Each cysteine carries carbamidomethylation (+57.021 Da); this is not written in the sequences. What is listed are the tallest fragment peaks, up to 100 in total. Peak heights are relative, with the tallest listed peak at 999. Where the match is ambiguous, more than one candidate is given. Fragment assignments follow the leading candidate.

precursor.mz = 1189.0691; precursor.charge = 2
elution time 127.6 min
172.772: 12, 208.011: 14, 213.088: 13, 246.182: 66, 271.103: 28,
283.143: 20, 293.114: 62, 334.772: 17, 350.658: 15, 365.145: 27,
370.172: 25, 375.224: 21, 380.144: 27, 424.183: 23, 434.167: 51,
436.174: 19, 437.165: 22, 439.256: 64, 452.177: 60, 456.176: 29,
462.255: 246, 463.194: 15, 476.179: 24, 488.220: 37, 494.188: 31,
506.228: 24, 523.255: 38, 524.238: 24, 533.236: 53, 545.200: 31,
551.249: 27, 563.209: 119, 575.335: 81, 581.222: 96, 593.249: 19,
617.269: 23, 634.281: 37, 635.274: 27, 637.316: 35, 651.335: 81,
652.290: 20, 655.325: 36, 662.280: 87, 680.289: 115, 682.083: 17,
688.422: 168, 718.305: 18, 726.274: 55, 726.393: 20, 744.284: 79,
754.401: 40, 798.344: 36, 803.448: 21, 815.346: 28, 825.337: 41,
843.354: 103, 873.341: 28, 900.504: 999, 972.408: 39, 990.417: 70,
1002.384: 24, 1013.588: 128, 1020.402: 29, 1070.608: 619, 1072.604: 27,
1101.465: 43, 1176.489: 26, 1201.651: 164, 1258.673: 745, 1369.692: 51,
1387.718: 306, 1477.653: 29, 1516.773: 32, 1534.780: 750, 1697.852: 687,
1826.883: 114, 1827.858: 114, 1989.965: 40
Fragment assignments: 213.088 -> int. PD, 246.182 -> y2, 283.143 -> b4-18, 293.114 -> int. YE, 365.145 -> int. GGSY, 370.172 -> b5-18, 375.224 -> y3, 380.144 -> int. SYE, 437.165 -> int. GSYE, 439.256 -> int. LPDL, 456.176 -> int. YEY, 462.255 -> y4, 523.255 -> a6, 533.236 -> b6-18, 551.249 -> b6, 575.335 -> y5, 652.290 -> a7, 662.280 -> b7-18, 680.289 -> b7, 688.422 -> y6, 803.448 -> y7, 825.337 -> b8-18, 843.354 -> b8, 900.504 -> y8, 972.408 -> b9-18, 990.417 -> b9, 1013.588 -> y9, 1070.608 -> y10, 1101.465 -> b10-18, 1176.489 -> b11, 1201.651 -> y11, 1258.673 -> y12, 1369.692 -> y13-18, 1387.718 -> y13, 1477.653 -> b14, 1516.773 -> y14-18, 1534.780 -> y14, 1697.852 -> y15, 1826.883 -> y16, 1989.965 -> y17
Rank 1: VSGGSYEYFEGMGLPDLISEVK [0.99]
PTMs: none | Formula: C107H161N23O36S | Intensity explained: 81%

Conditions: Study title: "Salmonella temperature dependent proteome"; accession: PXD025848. The sample was sourced from Salmonella enterica subsp. enterica serovar Typhimurium str. 14028S. The sample: strain: 14028s (NCTC 12023); genotype: wild type; material: whole cell lysate; treatment: growth temperature 20 °C; medium: LB medium. Protein cleavage by trypsin. Instrument = Q Exactive.